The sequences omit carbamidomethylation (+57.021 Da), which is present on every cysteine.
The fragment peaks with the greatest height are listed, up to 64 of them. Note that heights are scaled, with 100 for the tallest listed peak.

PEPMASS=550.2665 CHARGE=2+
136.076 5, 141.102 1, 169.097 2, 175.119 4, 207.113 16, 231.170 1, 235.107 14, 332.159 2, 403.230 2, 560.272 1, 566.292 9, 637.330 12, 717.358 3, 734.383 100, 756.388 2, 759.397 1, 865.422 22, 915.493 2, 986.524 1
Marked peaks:
136.08 → immonium Y
141.10 → internal PA-CO
169.10 → internal PA
175.12 → y1
207.11 → a2
235.11 → b2
332.16 → internal PAY
403.23 → y3
560.27 → internal PAYLD
566.29 → y4
637.33 → y5
717.36 → y6-NH3
734.38 → y6
865.42 → y7
Candidate: AYMPAYLDR (99%)
Mods: none; Molecular formula: C50H74N12O14S; Calculated mass: 1098.5168 Da; Share of listed intensity explained: 96%; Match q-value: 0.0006; Protein match: Elongation factor Ts (tsf, A0A6N2TW19); Location: 187-195; Observed mass: 1098.518 Da

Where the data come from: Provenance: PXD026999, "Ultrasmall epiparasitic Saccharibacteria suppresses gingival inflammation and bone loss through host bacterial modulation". The sample comes from Schaalia odontolytica. Recorded for this sample: material: cell wall; medium: brain heart infusion (BHI) broth; time: 24 h growth; extract: mutanolysin-released cell wall proteins. Proteins were cut into peptides with trypsin. Acquisition was done on Orbitrap Fusion.